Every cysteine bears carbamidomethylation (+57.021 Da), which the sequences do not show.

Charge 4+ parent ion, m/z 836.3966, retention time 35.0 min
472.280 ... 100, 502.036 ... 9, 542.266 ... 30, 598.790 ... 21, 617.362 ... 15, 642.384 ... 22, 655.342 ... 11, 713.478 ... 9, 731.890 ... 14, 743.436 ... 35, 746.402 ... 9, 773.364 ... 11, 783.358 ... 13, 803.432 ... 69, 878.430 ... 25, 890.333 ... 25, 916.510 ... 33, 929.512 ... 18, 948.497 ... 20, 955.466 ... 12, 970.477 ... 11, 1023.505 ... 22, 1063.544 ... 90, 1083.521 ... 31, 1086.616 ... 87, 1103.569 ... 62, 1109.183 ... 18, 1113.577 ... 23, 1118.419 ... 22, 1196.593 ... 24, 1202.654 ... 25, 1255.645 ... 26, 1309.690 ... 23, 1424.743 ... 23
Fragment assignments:
472.280,y_4
642.384,y_6
743.436,y_7
890.333,b_9
929.512,y_8
948.497,y_17^2
1063.544,y_19^2
1103.569,y_10
1118.419,b_11
1202.654,y_11
1255.645,y_23^2
ID: AESETGEEGPMVTESDIQHIVSSWTGIPVEK - 90%
Precursor mass error: -1.1 ppm | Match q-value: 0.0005 | Source protein: Chaperone protein ClpC1, chloroplastic (CLPC1, Q9FI56) | Location: 560-590 | Measured neutral mass: 3341.557 Da | Order taken from the database: A1-E8, P10-M11, T13-E14, S15-I20, G26-I27, P28-K31
Probably co-isolated: LGHNFVGTEQILLGLIGEGTGIAAK, charge 3, m/z 836.80; its peaks: y_7 617.362, y_8 746.402, y_9 803.432, y_10 916.510, b_9 955.466, b_10 1083.521, y_12 1086.616, b_12 1309.690

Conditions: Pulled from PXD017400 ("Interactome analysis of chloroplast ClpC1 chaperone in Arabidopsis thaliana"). This one is from Arabidopsis thaliana. The protein sample was treated with trypsin for digestion. These spectra were measured on Q Exactive.